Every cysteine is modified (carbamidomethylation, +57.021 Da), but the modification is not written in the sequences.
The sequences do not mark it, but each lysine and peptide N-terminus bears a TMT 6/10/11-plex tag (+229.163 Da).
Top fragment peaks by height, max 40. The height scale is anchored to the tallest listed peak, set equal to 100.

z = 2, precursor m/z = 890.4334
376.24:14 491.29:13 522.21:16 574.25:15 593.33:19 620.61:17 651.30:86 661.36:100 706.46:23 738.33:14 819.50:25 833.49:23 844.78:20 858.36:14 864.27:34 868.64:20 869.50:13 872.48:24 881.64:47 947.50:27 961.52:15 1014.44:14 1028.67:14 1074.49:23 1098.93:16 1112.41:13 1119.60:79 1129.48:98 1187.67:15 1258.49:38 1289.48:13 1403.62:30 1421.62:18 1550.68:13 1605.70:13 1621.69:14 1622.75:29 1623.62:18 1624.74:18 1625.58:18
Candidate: FNSCYLDEYIAR 99%
PTMs: only the fixed ones | Molecular formula: C77[13C]4H119N18[15N]O24S | Calculated mass: 1778.8501 Da | Error: +1.2 ppm | Bonds covered: 8 of 11 | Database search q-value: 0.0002 | Protein: Tuberin (TSC2, P49815) | Taxon: Homo sapiens | Neutral mass: 1778.852 Da | Order taken from the database: S3-C4, Y5-L6, I10-A11
Marked peaks: 1129.48 is b7 | 651.30 is y5 | 881.64 is precursor-H2O++ | 1258.49 is b8 | 1403.62 is y11 | 1421.62 is b9 | 522.21 is y4 | 738.33 is b4 | 1014.44 is b6 | 1289.48 is y10 | 1112.41 is b7-NH3 | 1605.70 is b11 | 491.29 is b2

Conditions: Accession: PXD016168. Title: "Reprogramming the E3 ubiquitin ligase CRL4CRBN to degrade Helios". Species: Homo sapiens. Experimental condition: run type: fraction series; strain: Jurkat; material: cells; health: T-cell acute lymphoblastic leukemia cell line; time: 4 hours; tmt channels: vehicle (DMSO) x3, ALV1 1 µM, ALV2 1 µM; fraction: 1. Digestion: trypsin. Measured on Orbitrap Fusion Lumos (CID). MS2 resolution: low (0.5 m/z tolerance).